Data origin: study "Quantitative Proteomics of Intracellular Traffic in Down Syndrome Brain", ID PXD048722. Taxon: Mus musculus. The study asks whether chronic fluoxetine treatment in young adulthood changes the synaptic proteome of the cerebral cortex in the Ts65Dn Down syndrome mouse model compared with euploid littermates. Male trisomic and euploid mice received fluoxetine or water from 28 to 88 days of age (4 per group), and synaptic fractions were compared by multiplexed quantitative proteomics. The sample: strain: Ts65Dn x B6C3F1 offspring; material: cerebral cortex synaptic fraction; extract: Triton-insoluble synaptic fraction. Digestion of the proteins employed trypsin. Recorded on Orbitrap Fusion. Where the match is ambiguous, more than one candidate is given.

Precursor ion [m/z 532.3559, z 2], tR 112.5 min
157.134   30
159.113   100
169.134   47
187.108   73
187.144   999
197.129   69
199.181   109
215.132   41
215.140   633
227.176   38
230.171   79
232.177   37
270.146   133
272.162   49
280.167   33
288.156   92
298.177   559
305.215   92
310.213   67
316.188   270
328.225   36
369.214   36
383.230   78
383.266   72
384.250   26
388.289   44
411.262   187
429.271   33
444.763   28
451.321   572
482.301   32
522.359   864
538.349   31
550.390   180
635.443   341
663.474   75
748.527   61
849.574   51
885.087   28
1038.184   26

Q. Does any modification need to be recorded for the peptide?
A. Yes (a TMTpro tag on K7).

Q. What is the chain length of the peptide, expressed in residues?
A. The peptide is 7 residues long.

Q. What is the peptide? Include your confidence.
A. TLTLIAK(tmtpro)
Estimated probability: 98%

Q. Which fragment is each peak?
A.
187.144,a2+
197.129,b2-H2O+
199.181,internal-LI-CO
215.140,b2+
227.176,internal-LI
298.177,b3-H2O+
305.215,whole tag
310.213,internal-LTL-H2O
316.188,b3+
328.225,internal-LTL
411.262,b4-H2O+
429.271,b4+
451.321,y1+
522.359,y2+
635.443,y3+
748.527,y4+
849.574,y5+

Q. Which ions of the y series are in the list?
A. y1, y2, y3, y4 and y5.

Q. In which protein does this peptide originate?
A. RAS protein activator like-3 (Rasal3, Q8C2K5), residues 663 to 669 (not unique: other genes encoding it, 3).

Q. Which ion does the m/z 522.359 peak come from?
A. m/z 522.359 is assigned as y2+, that is, the last 2 residues (AK), charge 1+.

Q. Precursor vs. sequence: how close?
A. Using the theoretical m/z of 532.3559, one obtains an error of -0.1 ppm.